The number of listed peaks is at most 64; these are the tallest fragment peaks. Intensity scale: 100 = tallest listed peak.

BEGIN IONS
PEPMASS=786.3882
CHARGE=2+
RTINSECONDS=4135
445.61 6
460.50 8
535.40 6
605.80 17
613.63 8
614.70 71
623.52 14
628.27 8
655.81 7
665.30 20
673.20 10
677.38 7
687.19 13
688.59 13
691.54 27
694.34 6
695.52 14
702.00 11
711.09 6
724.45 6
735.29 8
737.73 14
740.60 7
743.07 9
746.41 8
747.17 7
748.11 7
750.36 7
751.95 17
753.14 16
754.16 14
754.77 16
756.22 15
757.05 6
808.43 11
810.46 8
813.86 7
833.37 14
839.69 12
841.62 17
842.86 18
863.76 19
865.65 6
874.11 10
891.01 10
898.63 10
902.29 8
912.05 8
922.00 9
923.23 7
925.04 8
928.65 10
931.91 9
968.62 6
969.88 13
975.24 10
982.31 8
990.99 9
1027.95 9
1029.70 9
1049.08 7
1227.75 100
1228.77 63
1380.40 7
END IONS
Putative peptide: TAATPTTSFAYVDAR
Estimated confidence: 99%
PTMs: none | Molecular formula: C69H106N18O24 | Calculated monoisotopic mass: 1570.7627 Da | Mass error: -0.6 ppm | Cleavages seen: 8 of 14 | Measured neutral mass: 1570.762 Da | Order not shown by the fragments: T1-A3, P5-T6, V12-R15
Fragment ions: 460.50 -> y4, 623.52 -> y5, 694.34 -> y6, 841.62 -> y7, 928.65 -> y8, 1029.70 -> y9, 1227.75 -> y11, 614.70 -> y11 2+, 665.30 -> y12 2+, 677.38 -> y6-NH3, 1228.77 -> y11 isotope

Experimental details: Taxon: Haloferax volcanii. The digest was prepared with trypsin. Tandem mass spectra were obtained on LTQ Orbitrap Velos by means of CID fragmentation. MS2 resolution: low (0.5 m/z tolerance).